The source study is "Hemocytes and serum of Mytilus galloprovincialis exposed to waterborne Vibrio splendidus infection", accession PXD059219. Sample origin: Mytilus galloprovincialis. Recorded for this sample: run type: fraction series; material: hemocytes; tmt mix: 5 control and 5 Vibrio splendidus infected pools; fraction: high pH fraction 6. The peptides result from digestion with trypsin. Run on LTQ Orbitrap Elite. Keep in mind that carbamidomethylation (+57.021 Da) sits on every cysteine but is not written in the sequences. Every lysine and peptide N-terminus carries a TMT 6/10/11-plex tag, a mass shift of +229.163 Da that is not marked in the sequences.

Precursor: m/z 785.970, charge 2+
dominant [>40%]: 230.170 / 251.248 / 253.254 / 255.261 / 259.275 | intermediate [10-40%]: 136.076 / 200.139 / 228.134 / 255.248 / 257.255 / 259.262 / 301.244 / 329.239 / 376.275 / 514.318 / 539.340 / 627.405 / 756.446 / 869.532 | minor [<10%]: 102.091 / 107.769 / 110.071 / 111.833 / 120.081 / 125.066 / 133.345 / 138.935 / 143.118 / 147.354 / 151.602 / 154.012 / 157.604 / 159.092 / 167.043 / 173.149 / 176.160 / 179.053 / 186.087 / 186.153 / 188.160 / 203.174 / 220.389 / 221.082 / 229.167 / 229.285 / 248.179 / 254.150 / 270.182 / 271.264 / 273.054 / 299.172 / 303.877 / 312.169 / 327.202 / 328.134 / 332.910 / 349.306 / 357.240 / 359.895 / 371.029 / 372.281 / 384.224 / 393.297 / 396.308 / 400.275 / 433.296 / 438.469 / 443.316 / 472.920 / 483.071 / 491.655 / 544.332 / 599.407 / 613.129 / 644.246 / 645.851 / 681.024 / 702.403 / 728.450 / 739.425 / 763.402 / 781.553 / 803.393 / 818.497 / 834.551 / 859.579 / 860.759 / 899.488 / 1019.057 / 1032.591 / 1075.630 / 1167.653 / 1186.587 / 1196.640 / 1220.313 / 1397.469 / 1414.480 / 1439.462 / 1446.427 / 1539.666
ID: VANIELYYK
Chance of being right: 0.99
Next best: nothing close
Modified residues: only the fixed ones | Elemental formula: C69[13C]8H121N13[15N]2O19 | Bond coverage: 8 of 8 | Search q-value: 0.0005 | Source protein: Clathrin heavy chain (MGAL_10B026917, A0A8B6GYC9) | Neutral mass: 1569.925 Da | Stretches of unproven order: none
Peak labels:
| m/z | ion |
|---|---|
| 376.275 | y1 |
| 539.340 | y2 |
| 702.403 | y3 |
| 329.239 | b1 |
| 400.275 | b2 |
| 514.318 | b3 |
| 627.405 | b4 |
| 756.446 | b5 |
| 869.532 | b6 |
| 1032.591 | b7 |
| 739.425 | b5-NH3 |
| 301.244 | a1 |
| 372.281 | a2 |
| 599.407 | a4 |
| 728.450 | a5 |
| 299.172 | internal ANI |
| 136.076 | Y immonium |
| 230.170 | whole tag |